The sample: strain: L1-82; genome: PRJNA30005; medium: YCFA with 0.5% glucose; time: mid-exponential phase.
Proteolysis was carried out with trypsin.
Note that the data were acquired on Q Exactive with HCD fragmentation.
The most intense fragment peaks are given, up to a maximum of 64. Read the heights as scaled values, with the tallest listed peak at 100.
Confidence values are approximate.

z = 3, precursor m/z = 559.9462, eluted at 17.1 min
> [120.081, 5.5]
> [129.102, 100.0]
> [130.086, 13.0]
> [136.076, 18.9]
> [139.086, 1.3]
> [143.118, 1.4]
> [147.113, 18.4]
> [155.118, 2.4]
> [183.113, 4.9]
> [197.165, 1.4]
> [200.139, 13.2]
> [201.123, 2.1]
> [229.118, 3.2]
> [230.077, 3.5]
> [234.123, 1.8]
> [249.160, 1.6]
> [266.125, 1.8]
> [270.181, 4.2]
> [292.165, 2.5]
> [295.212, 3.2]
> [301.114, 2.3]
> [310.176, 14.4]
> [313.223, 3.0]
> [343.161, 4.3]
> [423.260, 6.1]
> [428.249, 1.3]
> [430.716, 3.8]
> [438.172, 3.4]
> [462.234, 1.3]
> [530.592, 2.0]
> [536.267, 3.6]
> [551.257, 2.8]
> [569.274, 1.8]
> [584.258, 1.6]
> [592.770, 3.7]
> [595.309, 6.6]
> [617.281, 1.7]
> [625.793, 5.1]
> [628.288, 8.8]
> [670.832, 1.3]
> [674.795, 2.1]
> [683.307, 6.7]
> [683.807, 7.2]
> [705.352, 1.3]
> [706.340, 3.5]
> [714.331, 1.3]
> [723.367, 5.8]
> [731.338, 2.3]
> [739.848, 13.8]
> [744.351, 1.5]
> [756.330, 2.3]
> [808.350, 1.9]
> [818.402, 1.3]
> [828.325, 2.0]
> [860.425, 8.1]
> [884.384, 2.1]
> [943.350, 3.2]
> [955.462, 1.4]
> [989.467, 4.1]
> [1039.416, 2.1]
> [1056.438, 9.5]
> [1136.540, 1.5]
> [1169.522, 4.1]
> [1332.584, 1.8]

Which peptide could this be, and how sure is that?
AKLDNFEHQGDIYK 0.99

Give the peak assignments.
147.113 y1; 310.176 y2; 423.260 y3; 595.309 y5; 723.367 y6; 860.425 y7; 430.716 y7++; 989.467 y8; 1136.540 y9; 625.793 y10++; 683.307 y11++; 739.848 y12++; 536.267 y13+++; 200.139 b2; 313.223 b3; 428.249 b4; 818.402 b7; 955.462 b8; 628.288 b11++; 129.102 y1-H2O; 130.086 y1-NH3; 292.165 y2-H2O; 705.352 y6-H2O; 706.340 y6-NH3; 617.281 y10-NH3++; 674.795 y11-NH3++; 731.338 y12-NH3++; 183.113 b2-NH3; 295.212 b3-H2O; 201.123 internal-LD-CO; 229.118 internal-LD; 230.077 internal-DN; 266.125 internal-HQ; 301.114 internal-QGD; 343.161 internal-LDN; 438.172 internal-HQGD; 120.081 Imm-F; 136.076 Imm-Y; 683.807 y11++ 13C